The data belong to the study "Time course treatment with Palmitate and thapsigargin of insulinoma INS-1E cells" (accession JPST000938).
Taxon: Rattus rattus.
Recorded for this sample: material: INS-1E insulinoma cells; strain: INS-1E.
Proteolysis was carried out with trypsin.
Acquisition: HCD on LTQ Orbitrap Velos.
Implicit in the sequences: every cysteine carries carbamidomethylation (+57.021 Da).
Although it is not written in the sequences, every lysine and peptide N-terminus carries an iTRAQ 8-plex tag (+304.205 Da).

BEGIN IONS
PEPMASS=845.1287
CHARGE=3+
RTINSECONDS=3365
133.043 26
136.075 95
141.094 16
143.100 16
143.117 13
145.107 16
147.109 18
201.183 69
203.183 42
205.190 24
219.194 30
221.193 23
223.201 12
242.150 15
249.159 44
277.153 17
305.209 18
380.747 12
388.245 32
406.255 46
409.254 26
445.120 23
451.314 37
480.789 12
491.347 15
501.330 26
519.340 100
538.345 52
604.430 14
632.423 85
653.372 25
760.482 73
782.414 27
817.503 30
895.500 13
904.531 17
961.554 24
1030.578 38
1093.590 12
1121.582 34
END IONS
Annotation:
- 451.314: y1
- 538.345: y2
- 653.372: y3
- 782.414: y4
- 895.500: y5
- 406.255: b1
- 519.340: b2
- 632.423: b3
- 760.482: b4
- 817.503: b5
- 904.531: b6
- 961.554: b7
- 1121.582: b8
- 501.330: b2-H2O
- 491.347: a2
- 604.430: a3
- 1093.590: a8
- 242.150: internal LQ
- 249.159: internal IY-CO
- 277.153: internal IY
- 133.043: imm. C(cam)
- 136.075: imm. Y
- 305.209: whole tag
Suggested sequence: TLLQGSGCLAGIYLEDSK - 99%
Chemical formula: C97[13C]14H185N27[15N]2O35S
Calculated monoisotopic mass: 2532.3719 Da
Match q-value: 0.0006
Precursor neutral mass: 2532.364 Da
Stretches of unproven order: L9-Y13